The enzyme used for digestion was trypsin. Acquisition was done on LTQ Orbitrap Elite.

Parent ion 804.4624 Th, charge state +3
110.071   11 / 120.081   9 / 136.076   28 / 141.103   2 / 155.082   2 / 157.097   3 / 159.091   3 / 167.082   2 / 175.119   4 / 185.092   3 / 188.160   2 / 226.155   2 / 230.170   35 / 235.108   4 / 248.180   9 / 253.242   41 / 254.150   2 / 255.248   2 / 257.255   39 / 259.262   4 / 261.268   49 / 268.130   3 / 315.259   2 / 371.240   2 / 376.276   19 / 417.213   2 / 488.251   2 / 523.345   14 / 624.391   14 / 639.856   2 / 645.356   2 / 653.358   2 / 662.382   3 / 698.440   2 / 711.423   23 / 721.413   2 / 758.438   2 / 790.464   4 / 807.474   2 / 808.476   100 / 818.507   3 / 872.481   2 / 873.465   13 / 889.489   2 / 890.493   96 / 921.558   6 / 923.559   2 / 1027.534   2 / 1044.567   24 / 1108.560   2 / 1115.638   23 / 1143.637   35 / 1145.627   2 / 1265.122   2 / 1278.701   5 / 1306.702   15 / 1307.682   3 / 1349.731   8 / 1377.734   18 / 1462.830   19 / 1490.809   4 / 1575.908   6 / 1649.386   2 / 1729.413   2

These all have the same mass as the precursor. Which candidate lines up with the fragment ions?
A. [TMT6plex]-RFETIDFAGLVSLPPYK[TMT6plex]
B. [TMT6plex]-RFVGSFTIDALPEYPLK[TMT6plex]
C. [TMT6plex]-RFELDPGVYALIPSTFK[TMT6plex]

[TMT6plex]-RFELDPGVYALIPSTFK[TMT6plex], candidate C.

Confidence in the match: near certain, 99%
Peak labels: y1+ = 376.28 | y2+ = 523.35 | y3+ = 624.39 | y4+ = 711.42 | y5+ = 808.48 | y6+ = 921.56 | b3+ = 662.38 | b5+ = 890.49 | b7+ = 1044.57 | b8+ = 1143.64 | b9+ = 1306.70 | b10+ = 1377.73 | b11+ = 1490.81 | y5-H2O+ = 790.46 | b3-NH3+ = 645.36 | b4-NH3+ = 758.44 | b5-H2O+ = 872.48 | b5-NH3+ = 873.47 | b7-NH3+ = 1027.53 | a8+ = 1115.64 | a9+ = 1278.70 | a11+ = 1462.83 | int. PG = 155.08 | int. GV = 157.10 | int. PS-H2O = 167.08 | int. PS = 185.09 | int. YA = 235.11 | int. PGV = 254.15 | int. PGVY = 417.21 | int. PGVYA = 488.25 | imm(F) = 120.08 | imm(Y) = 136.08 | cleaved tag = 230.17